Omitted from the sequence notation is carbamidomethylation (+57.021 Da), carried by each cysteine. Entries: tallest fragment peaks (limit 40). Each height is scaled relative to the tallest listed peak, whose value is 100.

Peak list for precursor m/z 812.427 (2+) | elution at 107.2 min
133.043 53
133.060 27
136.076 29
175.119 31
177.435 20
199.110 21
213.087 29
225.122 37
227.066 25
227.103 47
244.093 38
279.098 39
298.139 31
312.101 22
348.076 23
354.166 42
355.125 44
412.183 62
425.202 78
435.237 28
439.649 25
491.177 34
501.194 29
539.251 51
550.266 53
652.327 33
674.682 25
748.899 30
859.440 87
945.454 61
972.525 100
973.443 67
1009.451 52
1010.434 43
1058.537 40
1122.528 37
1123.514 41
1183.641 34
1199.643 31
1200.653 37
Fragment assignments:
y8 859.44
y9 +L 972.53
y11 +NI 1199.64
y14(2+) +PEA 748.90
b2 +(+27.99)-VP 225.12
b3 +E 354.17
b4 +A 425.20
b5 +N 539.25
b6 +I 652.33
internal PEA 298.14
internal PEAN 412.18
immonium Y 136.08
y11 13C 1200.65
Best hit: (+27.99)-VPEANILGQIGHGYK
Chance of being right: 85%
Modified residues: formylation on the N-terminus | Molecular formula: C73H114N20O22 | Calculated monoisotopic mass: 1622.8417 Da | Order not shown by the fragments: G8-K15

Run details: Biological source: Homo sapiens. Conditions of this sample: material: cell line lysate, R-catcher-enriched proteins; treatment: R-catcher pull-down (N-terminal arginylation binder); extract: whole-protein tryptic digest, high-pH RPLC fractionated; fraction: high-pH fraction 11. The proteins were cleaved with trypsin. Mass spectrometer Q Exactive, fragmentation HCD.